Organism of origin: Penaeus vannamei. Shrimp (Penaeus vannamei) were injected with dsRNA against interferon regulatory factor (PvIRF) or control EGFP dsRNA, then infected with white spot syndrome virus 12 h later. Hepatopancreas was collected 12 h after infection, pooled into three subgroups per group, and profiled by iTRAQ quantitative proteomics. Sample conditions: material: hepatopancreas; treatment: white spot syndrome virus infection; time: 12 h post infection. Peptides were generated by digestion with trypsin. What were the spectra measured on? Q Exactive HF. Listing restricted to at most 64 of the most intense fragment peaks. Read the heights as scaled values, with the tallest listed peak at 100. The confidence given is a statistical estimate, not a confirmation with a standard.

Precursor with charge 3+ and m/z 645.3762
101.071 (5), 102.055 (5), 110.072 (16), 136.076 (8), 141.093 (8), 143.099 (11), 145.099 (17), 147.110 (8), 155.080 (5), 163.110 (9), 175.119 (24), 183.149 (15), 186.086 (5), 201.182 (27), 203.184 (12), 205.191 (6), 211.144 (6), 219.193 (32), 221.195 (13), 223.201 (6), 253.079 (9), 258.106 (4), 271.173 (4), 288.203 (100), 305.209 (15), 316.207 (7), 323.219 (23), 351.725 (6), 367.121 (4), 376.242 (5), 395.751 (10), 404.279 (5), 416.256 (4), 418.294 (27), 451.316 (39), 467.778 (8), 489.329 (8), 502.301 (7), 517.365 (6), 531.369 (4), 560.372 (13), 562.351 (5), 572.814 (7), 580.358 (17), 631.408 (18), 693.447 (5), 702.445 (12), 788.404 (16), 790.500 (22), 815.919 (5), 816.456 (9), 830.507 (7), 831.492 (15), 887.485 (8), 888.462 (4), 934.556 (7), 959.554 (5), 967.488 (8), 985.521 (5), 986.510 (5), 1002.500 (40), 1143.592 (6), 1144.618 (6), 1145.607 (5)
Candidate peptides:
* [iTRAQ8plex]-LAAAAQENAPIEK[iTRAQ8plex]: confident, 99%
Monoisotopic mass: 1933.1094 Da | Explained intensity: 26% | Bonds covered: 11 of 12 | From protein: Uncharacterized protein (C7M84_011683, A0A3R7Q6X2) | Species: Penaeus vannamei | Observed mass: 1933.107 Da | Cleavage: one end was not made by the enzyme | Stretches of unproven order: N8-A9
Marked peaks: 101.071: immonium Q; 102.055: immonium E; 395.751: y4++; 418.294: b1+; 451.316: y1+; 489.329: b2+; 560.372: b3+; 562.351: y2-H2O+; 580.358: y2+; 631.408: b4+; 693.447: y3+; 702.445: b5+; 790.500: y4+; 830.507: b6+; 959.554: b7+; 1144.618: b9+